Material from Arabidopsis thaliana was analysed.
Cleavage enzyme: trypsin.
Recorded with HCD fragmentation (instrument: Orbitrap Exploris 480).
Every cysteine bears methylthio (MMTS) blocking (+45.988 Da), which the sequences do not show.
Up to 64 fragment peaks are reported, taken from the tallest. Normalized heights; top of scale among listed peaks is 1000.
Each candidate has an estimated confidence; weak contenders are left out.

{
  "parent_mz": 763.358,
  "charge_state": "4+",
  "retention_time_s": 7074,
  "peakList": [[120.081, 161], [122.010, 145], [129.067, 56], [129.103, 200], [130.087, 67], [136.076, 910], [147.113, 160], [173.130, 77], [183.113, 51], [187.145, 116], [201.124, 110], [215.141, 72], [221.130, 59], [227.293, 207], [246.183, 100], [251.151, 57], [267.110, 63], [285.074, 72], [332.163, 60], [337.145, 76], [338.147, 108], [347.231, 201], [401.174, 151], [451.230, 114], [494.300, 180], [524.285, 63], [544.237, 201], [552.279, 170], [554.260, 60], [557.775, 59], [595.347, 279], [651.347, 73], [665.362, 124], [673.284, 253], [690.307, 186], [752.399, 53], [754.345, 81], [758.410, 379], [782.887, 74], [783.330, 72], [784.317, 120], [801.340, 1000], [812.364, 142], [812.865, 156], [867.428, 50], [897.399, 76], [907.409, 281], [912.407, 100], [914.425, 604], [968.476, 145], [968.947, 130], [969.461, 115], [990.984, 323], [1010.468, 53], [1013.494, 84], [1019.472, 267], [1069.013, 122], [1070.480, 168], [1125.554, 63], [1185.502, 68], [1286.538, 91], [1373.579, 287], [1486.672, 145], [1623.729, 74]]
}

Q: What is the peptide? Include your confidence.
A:
* KADNDEQIVTLAEHLSTDYCYTFTVK	very high

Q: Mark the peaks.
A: 147.113 y1; 246.183 y2; 347.231 y3; 494.300 y4; 595.347 y5; 758.410 y6; 907.409 y7; 1070.480 y8; 1185.502 y9; 1286.538 y10; 1373.579 y11; 1486.672 y12; 1623.729 y13; 812.364 y13++; 912.407 y15++; 968.947 y16++; 1019.472 y17++; 1069.013 y18++; 1125.554 y19++; 544.237 b5; 673.284 b6; 337.145 b6++; 801.340 b7; 401.174 b7++; 914.425 b8; 1013.494 b9; 557.775 b10++; 782.887 b14++; 990.984 b18++; 129.103 y1-H2O; 130.087 y1-NH3; 1010.468 y17-H2O++; 183.113 b2-NH3; 783.330 b7-H2O; 784.317 b7-NH3; 897.399 b8-NH3; 173.130 internal VT-CO; 187.145 internal TL-CO; 201.124 internal VT; 215.141 internal TL; 251.151 internal HL; 267.110 internal EH; 338.147 internal AEH; 451.230 internal LAEH; 120.081 Imm-F; 136.076 Imm-Y; 812.865 y13++ 13C

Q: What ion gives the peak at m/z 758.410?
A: m/z 758.410 corresponds to y6, i.e. the last 6 residues (YTFTVK), charge 1+.

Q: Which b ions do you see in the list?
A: b5, b6, b7, b8, b9, b10, b14 and b18.